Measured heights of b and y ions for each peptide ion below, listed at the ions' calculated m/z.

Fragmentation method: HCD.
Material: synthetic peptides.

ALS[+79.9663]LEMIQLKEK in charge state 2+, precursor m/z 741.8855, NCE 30
<pre>
147.113 ... 24 "y1"
185.128 ... 20 "b2"
276.155 ... 26 "y2"
352.127 ... 20 "b3"
404.250 ... 28 "y3"
517.334 ... 37 "y4"
566.326 ... 13 "y9++"
594.253 ... 11 "b5"
645.393 ... 54 "y5"
649.825 ... 26 "y10++"
758.477 ... 44 "y6"
889.518 ... 100 "y7"
1018.560 ... 99 "y8"
1131.644 ... 33 "y9"
1298.643 ... 16 "y10"
</pre>

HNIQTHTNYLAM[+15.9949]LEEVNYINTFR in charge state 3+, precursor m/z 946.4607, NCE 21
<pre>
175.119 ... 1 "y1"
537.278 ... 5 "y4"
555.260 ... 2 "b9++"
611.802 ... 4 "b10++"
647.320 ... 5 "b11++"
650.362 ... 3 "y5"
720.838 ... 9 "b12++"
777.380 ... 7 "b13++"
813.425 ... 3 "y6"
841.901 ... 7 "b14++"
906.423 ... 9 "b15++"
927.468 ... 8 "y7"
946.449 ... 100 "b8"
955.957 ... 8 "b16++"
1012.978 ... 3 "b17++"
1026.537 ... 5 "y8"
1094.510 ... 3 "b18++"
1151.052 ... 3 "b19++"
1155.579 ... 5 "y9"
1284.622 ... 5 "y10"
1293.633 ... 2 "b11"
1397.706 ... 2 "y11"
1615.778 ... 1 "y13"
</pre>

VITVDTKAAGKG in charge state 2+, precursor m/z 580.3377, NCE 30
<pre>
204.134 ... 3 "y2"
213.160 ... 45 "b2"
261.156 ... 4 "y3"
314.207 ... 17 "b3"
316.690 ... 1 "y7++"
332.193 ... 3 "y4"
374.203 ... 3 "y8++"
403.230 ... 6 "y5"
423.738 ... 5 "y9++"
474.261 ... 57 "y10++"
528.303 ... 2 "b5"
530.803 ... 19 "y11++"
632.373 ... 14 "y7"
747.400 ... 36 "y8"
846.468 ... 25 "y9"
899.520 ... 2 "b9"
947.516 ... 100 "y10"
1060.600 ... 3 "y11"
</pre>

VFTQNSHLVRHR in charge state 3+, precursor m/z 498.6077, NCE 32
<pre>
175.119 ... 11 "y1"
247.144 ... 8 "b2"
312.178 ... 2 "y2"
409.249 ... 2 "y6++"
452.765 ... 4 "y7++"
509.786 ... 15 "y8++"
573.816 ... 20 "y9++"
624.339 ... 100 "y10++"
697.874 ... 34 "y11++"
</pre>

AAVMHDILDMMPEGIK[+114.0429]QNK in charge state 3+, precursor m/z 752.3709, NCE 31
<pre>
143.081 ... 4 "b2"
147.113 ... 10 "y1"
242.150 ... 13 "b3"
261.156 ... 12 "y2"
389.214 ... 7 "y3"
401.233 ... 2 "y6++"
483.739 ... 17 "b9++"
510.249 ... 5 "b5"
514.280 ... 98 "y8++"
579.800 ... 4 "y9++"
625.276 ... 16 "b6"
631.352 ... 17 "y4"
738.360 ... 20 "b7"
801.458 ... 29 "y6"
851.444 ... 10 "b8"
930.500 ... 17 "y7"
966.471 ... 81 "b9"
1027.553 ... 100 "y8"
1097.512 ... 48 "b10"
1158.594 ... 5 "y9"
1228.552 ... 18 "b11"
</pre>

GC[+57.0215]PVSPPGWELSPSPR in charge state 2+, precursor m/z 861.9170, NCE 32
<pre>
175.119 ... 2 "y1"
218.059 ... 21 "b2"
272.172 ... 2 "y2"
315.112 ... 6 "b3"
414.181 ... 6 "b4"
456.257 ... 10 "y4"
501.213 ... 10 "b5"
543.289 ... 7 "y5"
563.288 ... 11 "y10++"
611.814 ... 100 "y11++"
655.330 ... 12 "y12++"
656.373 ... 7 "y6"
753.391 ... 11 "y14++"
785.415 ... 7 "y7"
971.495 ... 3 "y8"
1028.516 ... 9 "y9"
1125.569 ... 27 "y10"
1222.621 ... 77 "y11"
1309.654 ... 40 "y12"
1408.722 ... 4 "y13"
1505.775 ... 13 "y14"
</pre>

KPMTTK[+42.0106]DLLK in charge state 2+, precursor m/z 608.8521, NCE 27
<pre>
147.113 ... 37 "y1"
226.155 ... 19 "b2"
260.197 ... 7 "y2"
357.195 ... 24 "b3"
373.281 ... 17 "y3"
488.308 ... 4 "y4"
535.799 ... 14 "b9++"
544.805 ... 98 "y9++"
759.461 ... 11 "y6"
860.509 ... 17 "y7"
957.507 ... 38 "b8"
991.549 ... 43 "y8"
1070.591 ... 33 "b9"
1088.602 ... 100 "y9"
</pre>

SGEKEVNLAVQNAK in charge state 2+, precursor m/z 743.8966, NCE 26
<pre>
147.113 ... 25 "y1"
218.150 ... 25 "y2"
274.103 ... 12 "b3"
332.193 ... 50 "y3"
402.198 ... 25 "b4"
460.251 ... 62 "y4"
531.241 ... 75 "b5"
559.320 ... 50 "y5"
607.349 ... 75 "y11++"
630.357 ... 75 "y6"
670.844 ... 25 "b13++"
671.870 ... 25 "y12++"
700.381 ... 12 "y13++"
743.441 ... 75 "y7"
857.484 ... 100 "y8"
928.473 ... 38 "b9"
956.552 ... 75 "y9"
1027.542 ... 38 "b10"
1085.595 ... 75 "y10"
1155.600 ... 12 "b11"
</pre>